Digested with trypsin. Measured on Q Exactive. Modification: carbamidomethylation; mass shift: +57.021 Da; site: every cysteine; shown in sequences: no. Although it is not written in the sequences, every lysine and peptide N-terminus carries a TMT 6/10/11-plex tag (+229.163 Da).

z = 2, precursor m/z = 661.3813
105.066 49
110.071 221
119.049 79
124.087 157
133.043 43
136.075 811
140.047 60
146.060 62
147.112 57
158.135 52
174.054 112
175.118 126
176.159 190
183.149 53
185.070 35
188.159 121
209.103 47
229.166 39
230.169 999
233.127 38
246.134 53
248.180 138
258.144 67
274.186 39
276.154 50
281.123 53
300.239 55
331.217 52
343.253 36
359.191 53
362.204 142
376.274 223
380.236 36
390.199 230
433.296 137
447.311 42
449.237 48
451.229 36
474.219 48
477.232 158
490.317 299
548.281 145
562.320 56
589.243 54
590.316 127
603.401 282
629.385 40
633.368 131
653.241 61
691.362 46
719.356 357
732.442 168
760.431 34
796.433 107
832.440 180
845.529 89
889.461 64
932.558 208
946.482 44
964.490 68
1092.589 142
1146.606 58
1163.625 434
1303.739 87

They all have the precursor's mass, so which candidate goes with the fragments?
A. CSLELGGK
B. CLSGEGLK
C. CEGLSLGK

(A)
b and y ions with a match: 14 for A, 6 for B and 6 for C.

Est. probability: 0.99
Interpreted peaks: y1 (376.274), y2 (433.296), y3 (490.317), y4 (603.401), y5 (732.442), y6 (845.529), y7 (932.558), b1 (390.199), b2 (477.232), b3 (590.316), b4 (719.356), b5 (832.440), b6 (889.461), b7 (946.482), a1 (362.204), a2 (449.237), a3 (562.320), a4 (691.362), imm C(cam) (133.043), tag ion (230.169)